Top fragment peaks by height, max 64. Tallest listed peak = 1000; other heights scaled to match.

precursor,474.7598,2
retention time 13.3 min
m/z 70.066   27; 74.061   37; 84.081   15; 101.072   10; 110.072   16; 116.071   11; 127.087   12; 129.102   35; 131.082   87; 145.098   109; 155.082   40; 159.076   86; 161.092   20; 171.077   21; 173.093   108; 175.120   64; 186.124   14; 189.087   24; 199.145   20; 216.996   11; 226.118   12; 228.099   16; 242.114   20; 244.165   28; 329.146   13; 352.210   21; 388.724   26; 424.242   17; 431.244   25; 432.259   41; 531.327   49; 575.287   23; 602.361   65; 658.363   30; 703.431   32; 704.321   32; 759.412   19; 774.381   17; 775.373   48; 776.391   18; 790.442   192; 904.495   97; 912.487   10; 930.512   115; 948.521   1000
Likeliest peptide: SASTAVKER - 0.99
Formula: C38H69N13O15
Theoretical neutral mass: 947.5036 Da
Explained intensity: 26%
Cleavages seen: 7 of 8
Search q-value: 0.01
Taxon: Homo sapiens
Residues the ladder does not order: K7-E8
Ion assignments:
- 74.06: imm(T)
- 84.08: imm(K-NH3)
- 131.08: a2
- 159.08: b2
- 175.12: y1
- 228.10: b3-H2O
- 329.15: b4-H2O
- 352.21: y6²⁺
- 431.24: y8²⁺
- 432.26: y3
- 531.33: y4
- 602.36: y5
- 790.44: y7

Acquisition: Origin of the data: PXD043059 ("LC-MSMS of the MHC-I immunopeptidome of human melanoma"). Sample from Homo sapiens. Recorded for this sample: extract: MHC class I immunoprecipitated peptides. No protease was added before measurement. Spectra from orbitrap.